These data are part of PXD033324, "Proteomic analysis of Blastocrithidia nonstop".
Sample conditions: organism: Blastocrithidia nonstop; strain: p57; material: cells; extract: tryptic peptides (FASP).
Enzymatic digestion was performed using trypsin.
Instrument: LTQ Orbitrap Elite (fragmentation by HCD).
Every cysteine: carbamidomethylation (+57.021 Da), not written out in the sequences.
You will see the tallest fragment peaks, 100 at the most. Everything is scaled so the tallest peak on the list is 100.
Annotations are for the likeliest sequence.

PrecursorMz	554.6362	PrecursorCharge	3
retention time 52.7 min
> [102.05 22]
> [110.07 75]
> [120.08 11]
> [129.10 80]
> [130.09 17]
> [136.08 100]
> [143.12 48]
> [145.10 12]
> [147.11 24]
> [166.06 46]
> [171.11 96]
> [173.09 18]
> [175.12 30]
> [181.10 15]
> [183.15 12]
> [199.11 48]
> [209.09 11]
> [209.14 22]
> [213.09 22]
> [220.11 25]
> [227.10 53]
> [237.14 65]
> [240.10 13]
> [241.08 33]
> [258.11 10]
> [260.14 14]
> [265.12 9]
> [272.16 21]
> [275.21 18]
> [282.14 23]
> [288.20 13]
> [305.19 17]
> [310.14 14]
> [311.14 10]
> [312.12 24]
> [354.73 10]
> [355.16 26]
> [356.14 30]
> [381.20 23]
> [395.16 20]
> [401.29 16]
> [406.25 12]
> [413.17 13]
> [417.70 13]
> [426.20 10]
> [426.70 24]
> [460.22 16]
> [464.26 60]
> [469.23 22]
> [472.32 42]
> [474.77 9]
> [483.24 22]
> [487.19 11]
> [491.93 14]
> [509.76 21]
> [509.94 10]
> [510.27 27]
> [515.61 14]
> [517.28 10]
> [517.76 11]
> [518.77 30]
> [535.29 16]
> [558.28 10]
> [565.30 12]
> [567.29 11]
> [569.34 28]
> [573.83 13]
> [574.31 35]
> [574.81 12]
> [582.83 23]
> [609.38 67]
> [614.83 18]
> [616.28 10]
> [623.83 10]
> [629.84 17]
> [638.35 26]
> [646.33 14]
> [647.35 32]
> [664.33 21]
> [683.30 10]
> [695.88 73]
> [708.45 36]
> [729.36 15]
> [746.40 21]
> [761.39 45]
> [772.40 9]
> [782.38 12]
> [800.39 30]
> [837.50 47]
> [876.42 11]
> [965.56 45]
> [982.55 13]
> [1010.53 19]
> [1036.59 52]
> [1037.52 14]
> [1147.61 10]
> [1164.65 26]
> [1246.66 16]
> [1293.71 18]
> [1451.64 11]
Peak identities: 102.05 = immonium E, 110.07 = immonium H, 143.12 = a2, 171.11 = b2, 175.12 = y1, 272.16 = b3, 288.20 = y2, 305.19 = y5^2+, 354.73 = y6^2+, 355.16 = int. PEQ, 401.29 = y3, 426.20 = int. PEQA, 464.26 = y12^3+, 472.32 = y4, 474.77 = y8-17^2+, 573.83 = y10-18^2+, 574.31 = y10-17^2+, 582.83 = y10^2+, 609.38 = y5, 638.35 = y11-18^2+, 647.35 = y11^2+, 683.30 = int. PEQAQE, 695.88 = y12^2+, 708.45 = y6, 746.40 = y13^2+, 837.50 = y7, 965.56 = y8, 1036.59 = y9, 1147.61 = y10-17, 1164.65 = y10
What it could be: {"VATPEQAQEVHALIR": "75%", "VATPEQAQEVHALLR": "25%"}
The I/L forms fit the peaks equally well.
Measured neutral mass: 1660.887 Da